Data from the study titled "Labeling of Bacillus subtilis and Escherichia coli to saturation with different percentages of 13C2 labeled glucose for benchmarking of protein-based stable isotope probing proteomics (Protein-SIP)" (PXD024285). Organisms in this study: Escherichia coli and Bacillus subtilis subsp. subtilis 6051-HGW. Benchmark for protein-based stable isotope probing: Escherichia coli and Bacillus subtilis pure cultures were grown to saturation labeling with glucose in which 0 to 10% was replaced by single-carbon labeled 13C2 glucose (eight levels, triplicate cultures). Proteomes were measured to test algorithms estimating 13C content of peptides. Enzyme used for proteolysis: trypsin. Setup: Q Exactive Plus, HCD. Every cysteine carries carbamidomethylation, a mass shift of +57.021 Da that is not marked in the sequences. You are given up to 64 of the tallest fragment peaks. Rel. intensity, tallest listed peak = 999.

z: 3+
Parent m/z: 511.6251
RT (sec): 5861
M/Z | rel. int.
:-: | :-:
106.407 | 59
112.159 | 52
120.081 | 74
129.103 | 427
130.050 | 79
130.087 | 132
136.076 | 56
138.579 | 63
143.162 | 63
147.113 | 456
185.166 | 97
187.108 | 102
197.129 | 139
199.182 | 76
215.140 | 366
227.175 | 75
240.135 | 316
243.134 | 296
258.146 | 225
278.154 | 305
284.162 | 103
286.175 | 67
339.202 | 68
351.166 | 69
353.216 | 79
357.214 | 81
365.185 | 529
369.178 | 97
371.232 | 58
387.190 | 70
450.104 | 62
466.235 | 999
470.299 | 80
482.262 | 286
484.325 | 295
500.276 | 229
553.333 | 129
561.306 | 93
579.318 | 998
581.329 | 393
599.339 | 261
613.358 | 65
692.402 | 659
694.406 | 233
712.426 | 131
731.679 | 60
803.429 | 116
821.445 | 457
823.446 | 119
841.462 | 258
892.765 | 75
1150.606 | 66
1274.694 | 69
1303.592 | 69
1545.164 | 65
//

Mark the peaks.
y4 466.235, y5 579.318, y6 692.402, y3 365.185, y7 821.445, y1 147.113, y1-H2O 129.103, b5-H2O 581.329, LT internal 215.140, b2-H2O 240.135, y2 278.154, EI internal 243.134, b4-H2O 482.262, b5 599.339, b7 841.462, b4 500.276, b2 258.146, LT-H2O internal 197.129, y1-NH3 130.087, b6 712.426, y7-H2O 803.429, b3-H2O 369.178, y5-H2O 561.306, KEIV internal 470.299, KEI-H2O internal 353.216, IL-CO internal 199.182, IL internal 227.175, b3 387.190, KEI internal 371.232

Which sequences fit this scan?
EKEIVLEILTSMK
Probability correct: 99%

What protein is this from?
Delta-aminolevulinic acid dehydratase (hemB, P30950, Bacillus subtilis), residues 291 to 303.

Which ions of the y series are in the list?
y1, y2, y3, y4, y5, y6 and y7.

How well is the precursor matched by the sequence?
We calculate m/z 511.6250, so the error is +0.2 ppm.

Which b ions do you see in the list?
b2, b3, b4, b5, b6 and b7.